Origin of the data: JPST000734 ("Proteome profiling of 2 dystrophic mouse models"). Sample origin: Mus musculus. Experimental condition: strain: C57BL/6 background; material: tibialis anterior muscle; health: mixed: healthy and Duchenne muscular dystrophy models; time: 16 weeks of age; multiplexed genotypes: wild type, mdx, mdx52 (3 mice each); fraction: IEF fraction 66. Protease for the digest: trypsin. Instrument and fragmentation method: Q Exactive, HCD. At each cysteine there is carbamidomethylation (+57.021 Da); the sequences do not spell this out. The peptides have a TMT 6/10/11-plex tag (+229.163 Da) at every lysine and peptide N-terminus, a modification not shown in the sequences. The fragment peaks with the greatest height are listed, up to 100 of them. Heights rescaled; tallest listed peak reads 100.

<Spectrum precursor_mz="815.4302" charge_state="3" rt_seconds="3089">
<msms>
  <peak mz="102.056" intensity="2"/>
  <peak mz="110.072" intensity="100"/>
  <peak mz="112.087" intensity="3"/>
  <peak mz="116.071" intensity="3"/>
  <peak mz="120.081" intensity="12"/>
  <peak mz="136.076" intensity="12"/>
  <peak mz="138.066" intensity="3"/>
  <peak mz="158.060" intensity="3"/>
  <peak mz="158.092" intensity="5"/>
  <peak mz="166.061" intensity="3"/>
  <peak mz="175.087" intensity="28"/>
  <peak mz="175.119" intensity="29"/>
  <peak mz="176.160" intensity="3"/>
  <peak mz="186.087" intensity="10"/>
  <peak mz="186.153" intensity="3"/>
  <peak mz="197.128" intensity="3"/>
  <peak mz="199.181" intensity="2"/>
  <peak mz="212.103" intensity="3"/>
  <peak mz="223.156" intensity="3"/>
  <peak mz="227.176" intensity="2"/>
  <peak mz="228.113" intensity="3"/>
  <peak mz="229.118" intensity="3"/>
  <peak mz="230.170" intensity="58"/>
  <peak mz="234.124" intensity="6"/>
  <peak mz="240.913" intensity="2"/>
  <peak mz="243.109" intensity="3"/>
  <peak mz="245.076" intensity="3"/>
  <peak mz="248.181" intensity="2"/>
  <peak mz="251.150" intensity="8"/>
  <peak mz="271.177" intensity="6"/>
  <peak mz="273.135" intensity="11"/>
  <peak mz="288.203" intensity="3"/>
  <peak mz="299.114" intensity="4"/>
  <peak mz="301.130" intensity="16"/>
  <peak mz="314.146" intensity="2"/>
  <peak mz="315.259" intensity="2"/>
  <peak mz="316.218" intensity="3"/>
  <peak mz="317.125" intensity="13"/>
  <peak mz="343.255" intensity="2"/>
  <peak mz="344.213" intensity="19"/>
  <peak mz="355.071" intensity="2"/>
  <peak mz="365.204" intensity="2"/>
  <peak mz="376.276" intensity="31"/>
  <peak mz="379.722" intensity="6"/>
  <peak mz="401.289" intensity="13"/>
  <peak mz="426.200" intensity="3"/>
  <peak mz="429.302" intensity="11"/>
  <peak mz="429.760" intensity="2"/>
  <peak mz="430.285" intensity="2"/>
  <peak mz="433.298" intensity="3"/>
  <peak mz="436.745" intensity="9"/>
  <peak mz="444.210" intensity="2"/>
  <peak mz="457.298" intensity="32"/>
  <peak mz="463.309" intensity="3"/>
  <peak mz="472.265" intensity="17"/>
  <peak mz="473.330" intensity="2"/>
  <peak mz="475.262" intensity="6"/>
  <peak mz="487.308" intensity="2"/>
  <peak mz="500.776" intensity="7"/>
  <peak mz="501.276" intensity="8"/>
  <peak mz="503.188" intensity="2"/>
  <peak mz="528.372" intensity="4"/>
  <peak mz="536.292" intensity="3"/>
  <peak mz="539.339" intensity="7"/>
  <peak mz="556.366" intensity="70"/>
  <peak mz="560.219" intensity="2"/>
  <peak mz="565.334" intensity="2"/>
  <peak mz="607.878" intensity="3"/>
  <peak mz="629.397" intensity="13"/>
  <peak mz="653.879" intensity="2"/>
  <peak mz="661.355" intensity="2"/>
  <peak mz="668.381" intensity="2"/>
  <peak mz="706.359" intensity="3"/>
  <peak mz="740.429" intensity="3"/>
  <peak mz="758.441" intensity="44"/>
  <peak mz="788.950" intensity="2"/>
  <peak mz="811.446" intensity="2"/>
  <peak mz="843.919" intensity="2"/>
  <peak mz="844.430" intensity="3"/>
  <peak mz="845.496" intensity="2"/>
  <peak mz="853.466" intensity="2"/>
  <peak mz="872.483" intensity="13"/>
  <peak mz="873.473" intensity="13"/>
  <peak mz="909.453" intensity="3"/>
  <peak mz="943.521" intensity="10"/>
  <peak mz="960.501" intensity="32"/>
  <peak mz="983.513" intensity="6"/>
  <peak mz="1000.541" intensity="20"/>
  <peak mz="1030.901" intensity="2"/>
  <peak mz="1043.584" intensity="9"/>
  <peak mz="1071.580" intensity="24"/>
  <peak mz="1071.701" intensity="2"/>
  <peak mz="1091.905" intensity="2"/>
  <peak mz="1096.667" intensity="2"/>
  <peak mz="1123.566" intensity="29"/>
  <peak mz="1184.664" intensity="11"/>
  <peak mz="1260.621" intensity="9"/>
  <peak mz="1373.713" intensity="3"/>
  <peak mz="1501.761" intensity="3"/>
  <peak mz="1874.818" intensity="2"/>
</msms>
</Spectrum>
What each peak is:
175.12: y1 +R
288.20: y2 +I
401.29: y3 +I
629.40: y5 +VE
379.72: y6^2+ +E
873.47: y7 +D
960.50: y8 +S
1123.57: y9 +Y
1260.62: y10 +H
1373.71: y11 +L
1501.76: y13 +GA
344.21: b1 +N
457.30: b2 +L
556.37: b3 +V
758.44: b4 +W(ox)
872.48: b5 +N
943.52: b6 +A
1000.54: b7 +G
1071.58: b8 +A
1184.66: b9 +L
843.92: b13^2+
158.09: y1-NH3
271.18: y2-NH3
539.34: b3-NH3
740.43: b4-H2O
983.51: b7-NH3
316.22: a1
429.30: a2
528.37: a3
1043.58: a8
186.09: NA internal
199.18: II-CO internal
223.16: LH-CO internal
227.18: II internal
229.12: EV internal
243.11: NAG internal
245.08: DE internal
251.15: LH internal
273.14: HY-CO internal
301.13: HY internal
314.15: NAGA internal
317.13: W(ox)N internal
503.19: HYSD internal
102.06: immonium E
110.07: immonium H
112.09: immonium R-NH3
136.08: immonium Y
230.17: tag ion
Candidates, best first:
1. NLVW(ox)NAGALHYSDEVEIIR	likely
Observed mass: 2443.269 Da